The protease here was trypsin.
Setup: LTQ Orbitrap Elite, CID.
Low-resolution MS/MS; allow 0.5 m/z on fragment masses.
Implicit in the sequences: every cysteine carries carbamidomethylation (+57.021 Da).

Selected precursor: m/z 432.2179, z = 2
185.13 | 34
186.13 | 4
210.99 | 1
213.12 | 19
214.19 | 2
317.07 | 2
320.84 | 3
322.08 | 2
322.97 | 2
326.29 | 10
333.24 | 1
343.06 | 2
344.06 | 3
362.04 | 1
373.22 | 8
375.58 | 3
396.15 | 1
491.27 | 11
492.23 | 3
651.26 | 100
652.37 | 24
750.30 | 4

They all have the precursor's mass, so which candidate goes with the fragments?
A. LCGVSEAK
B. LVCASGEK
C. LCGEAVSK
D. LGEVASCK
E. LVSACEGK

Which one? B, LVCASGEK. Tally of matched b and y ions: 2 for A, 9 for B, 3 for C, 2 for D and 6 for E.

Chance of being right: 0.99
Matched peaks:
651.26 y(6)
185.13 a(2)
652.37 y(6) isotope
213.12 b(2)
491.27 y(5)
326.29 y(6)^2
373.22 b(3)
750.30 y(7)
375.58 y(7)^2
492.23 y(5) isotope
333.24 y(3)